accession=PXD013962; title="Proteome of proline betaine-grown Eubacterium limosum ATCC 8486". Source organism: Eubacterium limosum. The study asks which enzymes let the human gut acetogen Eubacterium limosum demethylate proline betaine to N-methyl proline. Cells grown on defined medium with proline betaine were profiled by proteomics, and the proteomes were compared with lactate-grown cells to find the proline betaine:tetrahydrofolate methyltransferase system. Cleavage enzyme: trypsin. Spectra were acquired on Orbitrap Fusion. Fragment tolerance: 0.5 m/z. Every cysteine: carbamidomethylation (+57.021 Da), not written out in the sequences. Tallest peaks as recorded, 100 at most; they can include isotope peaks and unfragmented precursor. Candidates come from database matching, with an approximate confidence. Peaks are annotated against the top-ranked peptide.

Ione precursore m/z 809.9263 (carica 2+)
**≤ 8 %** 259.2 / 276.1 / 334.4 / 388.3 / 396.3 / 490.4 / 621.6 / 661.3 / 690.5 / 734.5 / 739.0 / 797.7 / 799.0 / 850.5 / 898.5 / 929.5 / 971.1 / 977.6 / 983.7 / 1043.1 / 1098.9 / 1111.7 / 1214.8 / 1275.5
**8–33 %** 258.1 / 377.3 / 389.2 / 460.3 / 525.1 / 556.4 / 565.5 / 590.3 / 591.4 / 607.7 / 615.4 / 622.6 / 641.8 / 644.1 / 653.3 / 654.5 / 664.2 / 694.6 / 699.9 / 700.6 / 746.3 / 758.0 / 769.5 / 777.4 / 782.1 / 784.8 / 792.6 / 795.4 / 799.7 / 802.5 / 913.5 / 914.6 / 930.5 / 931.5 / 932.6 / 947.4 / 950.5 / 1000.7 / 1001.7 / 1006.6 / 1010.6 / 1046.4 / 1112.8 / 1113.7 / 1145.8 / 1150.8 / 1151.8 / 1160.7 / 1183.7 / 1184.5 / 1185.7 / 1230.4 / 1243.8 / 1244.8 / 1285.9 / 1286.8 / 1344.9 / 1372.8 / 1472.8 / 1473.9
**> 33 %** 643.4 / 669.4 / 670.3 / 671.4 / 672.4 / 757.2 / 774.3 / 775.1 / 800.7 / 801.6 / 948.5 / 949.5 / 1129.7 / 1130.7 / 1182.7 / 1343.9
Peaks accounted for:
mz,ion
276.1,y2
389.2,y3
460.3,y4
799.7,y7
913.5,y8
1000.7,y9
1129.7,y10
565.5,y10++
1285.9,y12
643.4,y12++
699.9,y13++
334.4,b3
490.4,b5
948.5,b9
1343.9,b13
1472.8,b14
983.7,y9-NH3
1111.7,y10-H2O
930.5,b9-H2O
591.4,a6
556.4,y5-H2O or y10-H2O++
800.7,precursor-H2O++
1001.7,y9 M+1
1130.7,y10 M+1
1286.8,y12 M+1
1344.9,b13 M+1
Possible peptides: {"GYIGVESNKPNAIEK": "99%"}
Elemental formula: C71H115N19O24
Calculated monoisotopic mass: 1617.8362 Da
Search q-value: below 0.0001
Precursor neutral mass: 1617.838 Da